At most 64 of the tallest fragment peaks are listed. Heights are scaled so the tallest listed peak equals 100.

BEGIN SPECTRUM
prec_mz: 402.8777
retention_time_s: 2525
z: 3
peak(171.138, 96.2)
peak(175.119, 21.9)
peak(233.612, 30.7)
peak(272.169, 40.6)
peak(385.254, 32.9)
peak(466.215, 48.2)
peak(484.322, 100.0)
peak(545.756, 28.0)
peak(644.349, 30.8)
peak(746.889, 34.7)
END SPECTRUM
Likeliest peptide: GRHDPC(cam)VLPR (secure)
Modified residues: carbamidomethylation on C6
Formula: C50H83N19O14S
Error: +2.1 ppm
Intensity explained: 66%
Bond coverage: 6 of 9
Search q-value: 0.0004
Residues the ladder does not order: G1-D4
Explained peaks:
y1 +R 175.119
y2 +P 272.169
y3 +L 385.254
y4 +V 484.322
y5 +C(cam) 644.349
b4 466.215
b4(2+) 233.612

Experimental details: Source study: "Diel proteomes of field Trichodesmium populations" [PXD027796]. Sample conditions: organism: Trichodesmium; material: colonies of mixed morphology; setting: open ocean surface, subtropical Atlantic; extract: SDS protein extract, tryptic digest. Digest: trypsin. Which instrument? Q Exactive HF.